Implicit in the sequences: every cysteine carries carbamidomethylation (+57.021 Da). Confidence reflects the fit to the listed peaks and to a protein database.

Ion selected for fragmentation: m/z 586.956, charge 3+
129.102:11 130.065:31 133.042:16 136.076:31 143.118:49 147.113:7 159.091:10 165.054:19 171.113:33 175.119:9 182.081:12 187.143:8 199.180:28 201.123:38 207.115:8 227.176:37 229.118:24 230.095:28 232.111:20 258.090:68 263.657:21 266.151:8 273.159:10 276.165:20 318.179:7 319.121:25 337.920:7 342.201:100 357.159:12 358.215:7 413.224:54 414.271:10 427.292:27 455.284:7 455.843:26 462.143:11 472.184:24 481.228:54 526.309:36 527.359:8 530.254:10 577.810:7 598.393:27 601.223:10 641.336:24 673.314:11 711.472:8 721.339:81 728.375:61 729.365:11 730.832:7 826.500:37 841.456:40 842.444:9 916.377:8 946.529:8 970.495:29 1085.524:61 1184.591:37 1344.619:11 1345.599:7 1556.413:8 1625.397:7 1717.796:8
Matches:
1. GLFPCVDELSDIHTR 0.99
PTMs: only the fixed ones | Formula: C76H119N21O25S | Intensity explained: 47% | Backbone bonds with an ion: 13 of 14 | Source protein: Rho guanine nucleotide exchange factor 2 (ARHGEF2, Q92974) | Location: 278-292 | Neutral mass: 1757.846 Da
Matched peaks:
- y12(2+), 721.339
- y6, 728.375
- y9, 1085.524
- y3, 413.224
- y12(3+), 481.228
- a2, 143.118
- y7, 841.456
- y10, 1184.591
- y4, 526.309
- b2, 171.113
- y8, 970.495
- internal PCVD, 472.184
- y5, 641.336
- y4(2+), 263.657
- y2, 276.165
- imm C(cam), 133.042
- internal PCV, 357.159
- y11, 1344.619
- y13(3+), 530.254
- y1, 175.119
- y3(2+), 207.115
- internal LFP, 358.215
- b3, 318.179

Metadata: The sample originates from Homo sapiens. Conditions of this sample: strain: K562; treatment: none (nuclear proteome); extract: nuclear extract, FASP digest; method: label-free, SAX fractionation; fraction: SAX pH 5. Ion dissociation was performed by HCD.